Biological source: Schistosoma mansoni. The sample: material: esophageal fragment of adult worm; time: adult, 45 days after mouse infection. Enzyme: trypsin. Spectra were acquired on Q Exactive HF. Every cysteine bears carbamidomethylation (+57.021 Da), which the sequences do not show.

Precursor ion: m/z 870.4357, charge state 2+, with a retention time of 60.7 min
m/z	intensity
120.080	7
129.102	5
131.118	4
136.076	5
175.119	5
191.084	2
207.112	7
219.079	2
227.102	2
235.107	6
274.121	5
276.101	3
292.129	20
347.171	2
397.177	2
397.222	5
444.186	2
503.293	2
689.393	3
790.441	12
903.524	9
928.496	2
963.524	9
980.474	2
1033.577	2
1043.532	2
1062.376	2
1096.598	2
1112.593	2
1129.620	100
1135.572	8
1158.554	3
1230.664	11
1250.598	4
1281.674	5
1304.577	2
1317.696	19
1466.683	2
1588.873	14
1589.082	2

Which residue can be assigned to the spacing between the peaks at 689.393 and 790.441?
They sit 101.048 apart, and that matches threonine (T) (residue mass 101.048).

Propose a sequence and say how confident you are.
#1 SFGMSTPELTSVNLTR 99%

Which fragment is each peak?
[(1129.62, "y10"), (292.13, "b3"), (1317.70, "y12"), (790.44, "y7"), (1230.66, "y11"), (903.52, "y8"), (120.08, "imm F"), (207.11, "a2"), (235.11, "b2"), (175.12, "y1"), (274.12, "b3-H2O"), (276.10, "int. GMS"), (689.39, "y6"), (1112.59, "y10-NH3"), (503.29, "y4"), (191.08, "int. MS-CO"), (227.10, "int. PE"), (219.08, "int. MS")]

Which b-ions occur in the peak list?
b2 and b3.

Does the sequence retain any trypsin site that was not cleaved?
No.

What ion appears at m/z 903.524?
Assignment for m/z 903.524: y8, i.e. the last 8 residues (LTSVNLTR), charge 1+.